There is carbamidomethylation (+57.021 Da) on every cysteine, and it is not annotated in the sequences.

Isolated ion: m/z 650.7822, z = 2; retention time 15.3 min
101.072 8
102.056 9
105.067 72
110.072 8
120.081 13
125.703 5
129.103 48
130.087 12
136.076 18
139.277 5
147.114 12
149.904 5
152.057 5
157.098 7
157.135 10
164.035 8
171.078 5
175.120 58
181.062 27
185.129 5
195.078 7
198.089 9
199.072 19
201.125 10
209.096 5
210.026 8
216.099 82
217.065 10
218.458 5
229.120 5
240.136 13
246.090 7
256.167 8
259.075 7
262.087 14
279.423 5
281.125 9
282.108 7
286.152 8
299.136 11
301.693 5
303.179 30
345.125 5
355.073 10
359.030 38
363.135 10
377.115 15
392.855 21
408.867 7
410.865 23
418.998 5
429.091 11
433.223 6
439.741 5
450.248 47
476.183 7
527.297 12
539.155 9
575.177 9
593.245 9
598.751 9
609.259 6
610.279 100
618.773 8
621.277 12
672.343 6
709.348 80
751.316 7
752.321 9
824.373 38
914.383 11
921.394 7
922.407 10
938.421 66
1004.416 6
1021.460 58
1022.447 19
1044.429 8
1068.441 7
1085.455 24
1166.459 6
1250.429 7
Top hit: SQM(ox)NDVCFQR, near certain
Calculated monoisotopic mass: 1299.5336 Da
Bonds covered: 8 of 9
Protein match: Nucleoprotein (NP, A0A6G9JWQ2)
Organism: Influenza B
Residues the ladder does not order: S1-Q2
Peak annotations: y4 at 610.279 | b2 at 216.099 | y5 at 709.348 | y7 at 938.421 | y8-CH4SO at 1021.460 | y1 at 175.120 | y3 at 450.248 | y6 at 824.373 | y2 at 303.179 | y8 at 1085.455 | b2-NH3 at 199.072 | internal-M(ox)ND at 377.115 | internal-M(ox)N at 262.087 | imm F at 120.081 | b3-CH4SO at 299.136 | b3 at 363.135 | b2-H2O at 198.089 | y9-NH3++ at 598.751 | b5-NH3 at 575.177 | imm Q at 101.072 | y2-NH3 at 286.152 | y7-NH3 at 921.394 | internal-M(ox)NDV at 476.183 | y3-NH3 at 433.223 | b3-H2O at 345.125

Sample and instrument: Organisms in this study: Influenza B virus and Influenza B virus (B/Yamanashi/61/2008). Gel band excised, destained, reduced with DTT, alkylated with iodoacetamide, digested overnight with trypsin; peptides extracted with 50% acetonitrile/0.5% formic acid, dried, redissolved in 0.1% formic acid; analysed on a Q Exactive. Recorded for this sample: strain: B/Yamanashi/61/2008; extract: in-gel tryptic digest. The digesting enzyme was trypsin. MS used: Q Exactive.